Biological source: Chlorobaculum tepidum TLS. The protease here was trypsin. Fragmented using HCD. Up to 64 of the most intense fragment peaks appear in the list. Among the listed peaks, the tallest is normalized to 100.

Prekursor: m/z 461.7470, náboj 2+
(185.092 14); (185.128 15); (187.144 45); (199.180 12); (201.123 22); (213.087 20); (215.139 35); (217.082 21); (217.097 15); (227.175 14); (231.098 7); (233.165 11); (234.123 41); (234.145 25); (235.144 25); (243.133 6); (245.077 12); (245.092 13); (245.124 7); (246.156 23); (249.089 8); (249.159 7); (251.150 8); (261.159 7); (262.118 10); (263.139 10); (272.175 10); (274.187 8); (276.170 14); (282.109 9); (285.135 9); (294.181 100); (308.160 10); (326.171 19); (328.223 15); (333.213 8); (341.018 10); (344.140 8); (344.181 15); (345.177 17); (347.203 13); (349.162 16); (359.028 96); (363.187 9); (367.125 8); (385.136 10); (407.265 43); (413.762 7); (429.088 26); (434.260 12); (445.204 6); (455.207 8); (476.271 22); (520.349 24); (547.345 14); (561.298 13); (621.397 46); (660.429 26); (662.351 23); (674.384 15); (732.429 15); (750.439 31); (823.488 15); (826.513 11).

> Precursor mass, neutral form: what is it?
Applying (m/z − 1.00728) × 2 yields 921.479 Da.

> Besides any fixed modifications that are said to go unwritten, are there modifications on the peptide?
No, none.

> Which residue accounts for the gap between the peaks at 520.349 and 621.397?
The residue mass of threonine (T) is 101.048, which matches the gap of 101.048.

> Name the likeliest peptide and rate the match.
GDETLLFK [99%]

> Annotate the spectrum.
294.181 [y2], 407.265 [y3], 520.349 [y4], 621.397 [y5], 750.439 [y6], 276.170 [y2-H2O], 732.429 [y6-H2O], 385.136 [b4-H2O], 326.171 [int(ETL-H2O)], 328.223 [int(TLL)], 344.181 [int(ETL)]

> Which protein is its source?
Carbon-nitrogen hydrolase family protein (CT0274, Q8KFP8), residues 203 to 210.

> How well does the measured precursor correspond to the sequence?
Taking 461.7477 as the calculated m/z, the error equals -1.4 ppm.

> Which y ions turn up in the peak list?
y2, y3, y4, y5 and y6.

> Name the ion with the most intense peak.
The identity of the m/z 294.181 peak is y2: the last 2 residues (FK), charge 1+.